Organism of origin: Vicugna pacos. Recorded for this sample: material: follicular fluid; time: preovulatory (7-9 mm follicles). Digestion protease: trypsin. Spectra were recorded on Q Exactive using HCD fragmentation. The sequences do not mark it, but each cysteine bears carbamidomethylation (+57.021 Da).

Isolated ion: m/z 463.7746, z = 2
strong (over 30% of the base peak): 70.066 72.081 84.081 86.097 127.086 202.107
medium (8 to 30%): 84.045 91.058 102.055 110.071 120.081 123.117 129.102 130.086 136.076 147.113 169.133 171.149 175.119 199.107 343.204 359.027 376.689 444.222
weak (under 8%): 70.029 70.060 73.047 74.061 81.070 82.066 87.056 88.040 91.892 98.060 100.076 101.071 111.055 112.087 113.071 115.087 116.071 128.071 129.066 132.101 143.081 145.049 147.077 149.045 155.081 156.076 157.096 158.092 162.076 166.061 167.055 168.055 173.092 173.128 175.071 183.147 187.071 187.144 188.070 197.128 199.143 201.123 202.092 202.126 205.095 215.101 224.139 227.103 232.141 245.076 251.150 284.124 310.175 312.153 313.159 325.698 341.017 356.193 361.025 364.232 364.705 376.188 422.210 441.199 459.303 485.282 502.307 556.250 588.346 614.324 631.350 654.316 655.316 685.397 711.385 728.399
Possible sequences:
1) VVPEGVK[Carbamyl]R	0.40
Precursor neutral mass: 925.535 Da
Assignments: 70.066 (imm(P)), 72.081 (imm(V)), 84.045 (imm(E-H2O)), 102.055 (imm(E)), 112.087 (imm(R-NH3)), 158.092 (y1-NH3), 171.149 (a2), 175.119 (y1), 199.143 (b2), 284.124 (internal-PEG), 356.193 (y6-NH3++), 364.705 (y6++), 485.282 (y4-NH3), 502.307 (y4), 614.324 (y5-NH3), 631.350 (y5), 728.399 (y6)